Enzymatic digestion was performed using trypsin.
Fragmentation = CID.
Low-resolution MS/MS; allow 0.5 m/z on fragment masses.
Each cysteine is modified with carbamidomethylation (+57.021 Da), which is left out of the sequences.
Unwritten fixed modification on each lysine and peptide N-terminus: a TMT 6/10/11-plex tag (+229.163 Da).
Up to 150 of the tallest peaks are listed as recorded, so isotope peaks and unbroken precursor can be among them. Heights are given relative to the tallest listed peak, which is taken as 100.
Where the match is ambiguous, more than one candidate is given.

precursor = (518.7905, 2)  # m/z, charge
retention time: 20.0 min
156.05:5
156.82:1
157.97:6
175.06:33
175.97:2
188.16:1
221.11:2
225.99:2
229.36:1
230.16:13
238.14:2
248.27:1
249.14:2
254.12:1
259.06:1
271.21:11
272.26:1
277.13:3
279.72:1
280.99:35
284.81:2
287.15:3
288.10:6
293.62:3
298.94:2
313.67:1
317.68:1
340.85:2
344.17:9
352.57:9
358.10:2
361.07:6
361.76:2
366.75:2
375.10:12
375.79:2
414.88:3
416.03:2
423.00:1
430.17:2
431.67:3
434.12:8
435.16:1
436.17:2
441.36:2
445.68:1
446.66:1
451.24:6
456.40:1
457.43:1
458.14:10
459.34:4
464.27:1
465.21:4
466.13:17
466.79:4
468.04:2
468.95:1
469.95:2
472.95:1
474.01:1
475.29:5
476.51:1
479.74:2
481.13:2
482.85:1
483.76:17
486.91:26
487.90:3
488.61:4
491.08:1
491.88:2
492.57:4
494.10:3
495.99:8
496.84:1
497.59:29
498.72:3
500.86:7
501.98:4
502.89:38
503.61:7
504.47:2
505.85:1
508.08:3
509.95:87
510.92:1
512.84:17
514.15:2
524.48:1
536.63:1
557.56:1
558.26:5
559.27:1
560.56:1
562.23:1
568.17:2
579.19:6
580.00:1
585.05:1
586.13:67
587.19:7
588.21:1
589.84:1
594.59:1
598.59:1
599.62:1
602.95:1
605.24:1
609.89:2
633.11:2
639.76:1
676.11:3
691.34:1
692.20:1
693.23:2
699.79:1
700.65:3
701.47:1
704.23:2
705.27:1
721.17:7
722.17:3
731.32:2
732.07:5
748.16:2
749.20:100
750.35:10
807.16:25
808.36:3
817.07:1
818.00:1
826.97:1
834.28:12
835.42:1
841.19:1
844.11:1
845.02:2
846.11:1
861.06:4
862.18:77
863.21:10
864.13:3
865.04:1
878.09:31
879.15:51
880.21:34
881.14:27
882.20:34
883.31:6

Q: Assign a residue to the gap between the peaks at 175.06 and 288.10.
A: With a residue mass of 113.08, leucine or isoleucine (L/I) matches the gap of 113.04.

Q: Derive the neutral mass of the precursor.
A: By the relation M = (m/z − 1.00728) × 2, M is 1035.566 Da.

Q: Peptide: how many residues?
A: 7 residues long.

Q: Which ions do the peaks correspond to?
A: 175.06: y1 +R, 288.10: y2 +L, 451.24: y3 +Y, 579.19: y4 +Q, 287.15: b1 +G, 344.17: b2 +G, 458.14: b3 +N, 586.13: b4 +Q, 749.20: b5 +Y, 862.18: b6 +L, 157.97: y1-NH3, 434.12: y3-NH3, 568.17: b4-H2O, 731.32: b5-H2O, 430.17: a3, 834.28: a6, 509.95: parent-H2O^2+, 435.16: y3-NH3 M+1, 580.00: y4 M+1, 587.19: b4 M+1, 863.21: b6 M+1

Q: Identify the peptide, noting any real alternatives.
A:
1. GGNQYLR (prob. 99%)